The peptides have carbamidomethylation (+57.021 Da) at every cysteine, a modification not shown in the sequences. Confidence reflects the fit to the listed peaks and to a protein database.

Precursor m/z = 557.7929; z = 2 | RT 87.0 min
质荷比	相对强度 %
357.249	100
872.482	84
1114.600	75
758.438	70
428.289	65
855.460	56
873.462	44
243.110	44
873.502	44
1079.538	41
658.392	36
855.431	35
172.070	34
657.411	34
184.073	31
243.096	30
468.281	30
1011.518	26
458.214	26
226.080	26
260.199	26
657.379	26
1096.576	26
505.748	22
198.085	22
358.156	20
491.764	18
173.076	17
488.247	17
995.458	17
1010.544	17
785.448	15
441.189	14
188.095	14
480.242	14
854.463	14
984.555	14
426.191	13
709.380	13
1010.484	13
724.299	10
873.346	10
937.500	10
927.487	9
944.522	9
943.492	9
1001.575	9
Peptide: NGANTTQAPLK
Confidence: very strong
Modified residues: none; Calculated mass: 1113.5778 Da; Precursor error: -5.9 ppm; Matched intensity: 40%; Bond coverage: 6 of 10
Assigned peaks: 172.070 b2 | 226.080 b3-NH3 | 243.110 b3 | 260.199 y2 | 357.249 y3 | 428.289 y4 | 491.764 y10-H2O++ | 758.438 y7 | 854.463 y8-H2O | 855.460 y8-NH3 | 872.482 y8

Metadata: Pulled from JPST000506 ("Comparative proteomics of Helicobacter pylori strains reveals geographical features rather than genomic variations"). The digesting enzyme was trypsin.